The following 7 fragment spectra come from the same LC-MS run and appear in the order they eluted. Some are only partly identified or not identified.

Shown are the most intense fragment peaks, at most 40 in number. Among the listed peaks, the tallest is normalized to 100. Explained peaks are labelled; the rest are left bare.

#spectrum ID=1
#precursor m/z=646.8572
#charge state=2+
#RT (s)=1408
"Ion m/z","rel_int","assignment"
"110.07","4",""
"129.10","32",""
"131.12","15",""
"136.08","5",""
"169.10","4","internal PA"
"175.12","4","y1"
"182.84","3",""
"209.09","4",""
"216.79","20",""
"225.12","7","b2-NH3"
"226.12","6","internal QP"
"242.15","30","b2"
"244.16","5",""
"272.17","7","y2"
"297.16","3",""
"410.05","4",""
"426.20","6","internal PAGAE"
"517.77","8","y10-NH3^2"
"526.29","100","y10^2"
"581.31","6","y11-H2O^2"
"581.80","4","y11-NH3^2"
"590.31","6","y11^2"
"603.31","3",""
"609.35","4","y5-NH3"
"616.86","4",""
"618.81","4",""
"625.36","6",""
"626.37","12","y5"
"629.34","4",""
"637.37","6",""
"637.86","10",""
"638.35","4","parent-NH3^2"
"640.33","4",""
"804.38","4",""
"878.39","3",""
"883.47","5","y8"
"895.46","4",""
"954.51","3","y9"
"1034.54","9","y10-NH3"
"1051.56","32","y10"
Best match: LQPAGAEPTRPR
Probability: 99%
Next best: none in contention
Molecular formula: C55H93N19O17
Mass error: +0.1 ppm
Residues the ladder does not order: G5-E7, P8-R10

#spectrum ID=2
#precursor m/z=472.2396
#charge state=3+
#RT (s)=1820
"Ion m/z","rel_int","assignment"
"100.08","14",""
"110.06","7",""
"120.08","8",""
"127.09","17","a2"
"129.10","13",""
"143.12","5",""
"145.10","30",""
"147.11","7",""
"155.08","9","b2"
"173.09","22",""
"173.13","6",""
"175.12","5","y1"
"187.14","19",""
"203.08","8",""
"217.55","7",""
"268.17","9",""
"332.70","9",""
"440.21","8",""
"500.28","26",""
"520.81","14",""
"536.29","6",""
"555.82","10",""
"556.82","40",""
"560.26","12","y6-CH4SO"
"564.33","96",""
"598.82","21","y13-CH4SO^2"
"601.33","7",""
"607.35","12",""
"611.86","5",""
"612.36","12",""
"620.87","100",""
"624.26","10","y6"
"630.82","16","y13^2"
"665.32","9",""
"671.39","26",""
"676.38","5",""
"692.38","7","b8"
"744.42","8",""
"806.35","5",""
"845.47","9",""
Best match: GPGGPRGIVGGGM(+15.99)MR
Probability: 45%
Next best: GPGGPRGIVGGGMM(+15.99)R - 45%

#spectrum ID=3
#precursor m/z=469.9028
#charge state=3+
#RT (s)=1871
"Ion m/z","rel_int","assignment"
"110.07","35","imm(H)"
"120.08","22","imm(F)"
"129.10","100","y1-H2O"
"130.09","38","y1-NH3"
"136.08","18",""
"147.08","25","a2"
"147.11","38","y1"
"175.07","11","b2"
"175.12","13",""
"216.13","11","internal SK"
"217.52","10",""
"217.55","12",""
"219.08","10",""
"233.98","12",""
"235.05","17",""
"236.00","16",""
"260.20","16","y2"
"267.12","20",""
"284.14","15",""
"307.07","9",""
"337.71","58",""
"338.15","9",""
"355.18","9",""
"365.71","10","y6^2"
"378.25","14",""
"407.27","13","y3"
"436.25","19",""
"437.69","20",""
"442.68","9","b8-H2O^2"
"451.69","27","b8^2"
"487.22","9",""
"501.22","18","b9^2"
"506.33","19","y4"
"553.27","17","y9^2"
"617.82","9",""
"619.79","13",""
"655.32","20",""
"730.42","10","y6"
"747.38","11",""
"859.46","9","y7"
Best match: SSKDMESHVFLK
Probability: 99%
Next best: none in contention
Molecular formula: C61H98N16O20S
Mass error: +0.1 ppm
Residues the ladder does not order: D4-M5, S7-H8

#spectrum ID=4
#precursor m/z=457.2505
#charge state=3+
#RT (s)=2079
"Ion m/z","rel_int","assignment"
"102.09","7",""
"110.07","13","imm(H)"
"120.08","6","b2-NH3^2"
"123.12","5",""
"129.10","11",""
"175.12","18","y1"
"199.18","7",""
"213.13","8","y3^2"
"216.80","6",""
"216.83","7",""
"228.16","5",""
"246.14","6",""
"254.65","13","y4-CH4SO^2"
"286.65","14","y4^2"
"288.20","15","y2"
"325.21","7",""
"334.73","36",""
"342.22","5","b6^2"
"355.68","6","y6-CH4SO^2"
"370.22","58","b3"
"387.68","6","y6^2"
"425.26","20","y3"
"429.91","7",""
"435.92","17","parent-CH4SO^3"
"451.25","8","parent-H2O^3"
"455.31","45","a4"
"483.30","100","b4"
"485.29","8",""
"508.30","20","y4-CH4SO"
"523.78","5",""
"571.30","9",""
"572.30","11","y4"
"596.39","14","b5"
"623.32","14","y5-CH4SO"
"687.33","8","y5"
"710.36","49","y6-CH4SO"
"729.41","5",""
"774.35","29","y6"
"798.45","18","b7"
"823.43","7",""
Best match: RVNILSDM(+15.99)HLR
Probability: 99%
Next best: none in contention
Molecular formula: C57H100N20O17S
Mass error: +0.0 ppm
Residues the ladder does not order: R1-N3

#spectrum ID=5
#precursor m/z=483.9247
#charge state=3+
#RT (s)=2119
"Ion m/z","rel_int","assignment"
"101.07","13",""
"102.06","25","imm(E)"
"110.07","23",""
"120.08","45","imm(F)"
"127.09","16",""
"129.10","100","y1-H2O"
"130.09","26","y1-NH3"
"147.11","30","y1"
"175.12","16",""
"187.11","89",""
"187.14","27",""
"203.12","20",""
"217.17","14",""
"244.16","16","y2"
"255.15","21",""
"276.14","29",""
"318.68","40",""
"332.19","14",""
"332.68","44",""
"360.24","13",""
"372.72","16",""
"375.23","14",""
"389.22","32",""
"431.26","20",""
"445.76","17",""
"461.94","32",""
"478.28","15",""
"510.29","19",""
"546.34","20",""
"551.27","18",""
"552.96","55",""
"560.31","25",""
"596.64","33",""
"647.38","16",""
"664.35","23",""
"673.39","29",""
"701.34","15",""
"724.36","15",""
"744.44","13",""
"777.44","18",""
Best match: FKMPEM(+15.99)NIKAPK
Probability: 40%
Next best: FKM(+15.99)PEMNIKAPK - 15%
Probable second peptide in the scan: HREQLLIEVGQK (3+, m/z 483.94): y3 332.19, y4 431.26, b4 551.27, y5 560.31, b5 664.35, y6 673.39, b6 777.44

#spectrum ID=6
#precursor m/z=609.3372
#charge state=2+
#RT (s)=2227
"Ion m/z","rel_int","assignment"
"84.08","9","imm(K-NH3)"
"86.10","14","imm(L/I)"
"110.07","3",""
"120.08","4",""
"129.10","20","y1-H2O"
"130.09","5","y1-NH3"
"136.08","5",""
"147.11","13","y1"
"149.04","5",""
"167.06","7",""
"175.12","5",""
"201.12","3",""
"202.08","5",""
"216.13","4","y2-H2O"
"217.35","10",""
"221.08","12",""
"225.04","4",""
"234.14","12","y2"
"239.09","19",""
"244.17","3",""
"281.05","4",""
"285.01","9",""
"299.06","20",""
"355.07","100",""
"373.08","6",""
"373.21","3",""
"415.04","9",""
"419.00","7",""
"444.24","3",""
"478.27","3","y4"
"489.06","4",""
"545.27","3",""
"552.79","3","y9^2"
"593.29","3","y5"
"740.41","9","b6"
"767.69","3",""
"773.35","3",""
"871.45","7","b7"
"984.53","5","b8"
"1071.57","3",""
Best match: INQRLDMLSK
Probability: 99%
Next best: none in contention
Molecular formula: C51H92N16O16S
Mass error: +0.0 ppm
Residues the ladder does not order: N2-L5

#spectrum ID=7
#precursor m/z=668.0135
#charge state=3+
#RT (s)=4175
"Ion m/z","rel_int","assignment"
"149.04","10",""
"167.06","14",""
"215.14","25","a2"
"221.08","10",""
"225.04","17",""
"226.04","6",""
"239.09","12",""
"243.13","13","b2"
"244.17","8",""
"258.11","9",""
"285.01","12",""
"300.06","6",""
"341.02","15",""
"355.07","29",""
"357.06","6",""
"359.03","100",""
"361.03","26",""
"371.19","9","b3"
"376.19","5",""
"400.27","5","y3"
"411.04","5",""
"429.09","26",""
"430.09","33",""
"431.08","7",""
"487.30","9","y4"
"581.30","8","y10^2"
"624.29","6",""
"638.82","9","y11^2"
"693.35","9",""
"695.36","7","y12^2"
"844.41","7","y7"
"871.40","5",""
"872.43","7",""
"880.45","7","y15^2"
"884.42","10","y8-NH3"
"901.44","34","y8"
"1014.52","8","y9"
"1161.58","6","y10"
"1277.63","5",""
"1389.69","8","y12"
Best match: LEQEILDFIGNNESPRK
Probability: 99%
Next best: none in contention
Molecular formula: C87H140N24O30
Mass error: +1.0 ppm
Residues the ladder does not order: L1-E2, E4-I5, N11-E13, P15-K17

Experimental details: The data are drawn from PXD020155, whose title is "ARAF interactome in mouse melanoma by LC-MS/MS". The origin of the sample is Mus musculus. Experimental condition: strain: NRAS-mutated mouse melanoma cells; material: cultured melanoma cells; medium: HAM F-12 with 10% fetal bovine serum; extract: anti-ARAF immunoprecipitation, on-bead tryptic digest. Protein digestion was performed with trypsin. Measured on Q Exactive HF-X (HCD).